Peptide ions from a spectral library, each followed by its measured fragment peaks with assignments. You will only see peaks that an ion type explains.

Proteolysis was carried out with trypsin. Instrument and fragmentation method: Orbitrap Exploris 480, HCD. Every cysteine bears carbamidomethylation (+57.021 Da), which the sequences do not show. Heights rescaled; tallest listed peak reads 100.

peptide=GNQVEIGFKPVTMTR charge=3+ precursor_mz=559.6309
120.0807 / 51 [imm F]
172.0718 / 22 [b2]
175.1194 / 26 [y1]
518.7839 / 16 [y9++]
575.3245 / 19 [y10++]
639.8470 / 21 [y11++]
689.3758 / 19 [y12++]
704.3765 / 100 [y6]
832.4781 / 52 [y7]
1036.5654 / 21 [y9]
Conf.: confident, 99%

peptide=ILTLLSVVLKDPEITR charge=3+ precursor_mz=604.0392
175.1192 / 31 [y1]
199.1804 / 95 [a2]
227.1752 / 41 [b2]
615.3457 / 100 [y5]
730.3716 / 28 [y6]
792.4746 / 28 [y14++]
858.4684 / 38 [y7]
971.5522 / 41 [y8]
1070.6193 / 43 [y9]
1256.7161 / 25 [y11]
Conf.: confident, 99%